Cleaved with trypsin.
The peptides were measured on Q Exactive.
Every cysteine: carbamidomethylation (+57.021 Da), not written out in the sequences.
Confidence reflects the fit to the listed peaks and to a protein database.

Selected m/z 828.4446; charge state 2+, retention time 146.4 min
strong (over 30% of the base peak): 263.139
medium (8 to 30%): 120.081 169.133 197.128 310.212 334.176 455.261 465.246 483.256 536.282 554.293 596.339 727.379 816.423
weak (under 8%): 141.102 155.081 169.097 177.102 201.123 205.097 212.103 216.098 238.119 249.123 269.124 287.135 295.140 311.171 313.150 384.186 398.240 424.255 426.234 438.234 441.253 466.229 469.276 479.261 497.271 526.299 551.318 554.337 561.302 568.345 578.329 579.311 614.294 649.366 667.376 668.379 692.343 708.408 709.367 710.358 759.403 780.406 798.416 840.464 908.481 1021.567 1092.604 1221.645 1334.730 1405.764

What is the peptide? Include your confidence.
ATNPVIMIGPGTGIAPF
Match probability: 99%

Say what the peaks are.
263.139 y2, 334.176 y3, 759.403 y8, 816.423 y9, 287.135 b3, 384.186 b4, 483.256 b5, 596.339 b6, 727.379 b7, 840.464 b8, 798.416 y9-H2O, 155.081 b2-H2O, 269.124 b3-H2O, 465.246 b5-H2O, 466.229 b5-NH3, 578.329 b6-H2O, 579.311 b6-NH3, 709.367 b7-H2O, 710.358 b7-NH3, 455.261 a5, 568.345 a6, 141.102 internal-AP-CO, 169.097 internal-AP, 169.133 internal-PV-CO, 197.128 internal-PV, 212.103 internal-NP, 216.098 internal-TN, 295.140 internal-TNP-H2O, 310.212 internal-PVI, 311.171 internal-NPV, 313.150 internal-TNP, 424.255 internal-NPVI, 426.234 internal-PGTGI, 441.253 internal-PVIM, 497.271 internal-PGTGIA, 554.337 internal-PVIMI, 120.081 immonium F

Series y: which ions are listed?
y2, y3, y8 and y9.

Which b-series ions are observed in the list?
b3, b4, b5, b6, b7 and b8.